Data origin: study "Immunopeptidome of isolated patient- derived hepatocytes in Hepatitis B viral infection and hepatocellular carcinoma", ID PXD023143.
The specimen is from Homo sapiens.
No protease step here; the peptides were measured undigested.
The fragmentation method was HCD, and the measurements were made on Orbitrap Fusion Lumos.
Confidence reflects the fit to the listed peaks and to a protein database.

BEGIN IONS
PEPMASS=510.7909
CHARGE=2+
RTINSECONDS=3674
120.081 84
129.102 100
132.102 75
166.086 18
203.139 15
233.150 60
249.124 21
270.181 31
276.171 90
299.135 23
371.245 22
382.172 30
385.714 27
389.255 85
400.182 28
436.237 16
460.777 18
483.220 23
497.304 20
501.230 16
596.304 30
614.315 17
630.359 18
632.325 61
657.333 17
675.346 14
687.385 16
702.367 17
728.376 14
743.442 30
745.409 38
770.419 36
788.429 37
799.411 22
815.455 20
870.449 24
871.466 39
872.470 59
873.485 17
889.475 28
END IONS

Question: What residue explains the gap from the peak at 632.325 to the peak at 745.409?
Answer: The gap equals 113.084 and corresponds to leucine or isoleucine (L/I), which has a residue mass of 113.084.

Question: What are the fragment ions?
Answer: 132.102 [y1] | 233.150 [y2] | 632.325 [y6] | 745.409 [y7] | 276.171 [b2] | 389.255 [b3] | 687.385 [b6] | 788.429 [b7] | 889.475 [b8] | 614.315 [y6-H2O] | 728.376 [y7-NH3] | 371.245 [b3-H2O] | 770.419 [b7-H2O] | 385.714 [b7-H2O 2+] | 871.466 [b8-H2O] | 436.237 [b8-H2O 2+] | 299.135 [int(PSN)] | 400.182 [int(PSNT)] | 501.230 [int(PSNTT)] | 120.081 [immonium F]

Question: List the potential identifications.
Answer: FKIPSNTTL
Probability correct: 99%

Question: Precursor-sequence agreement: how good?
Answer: The m/z should be 510.7898 in theory, so the error is +2.1 ppm.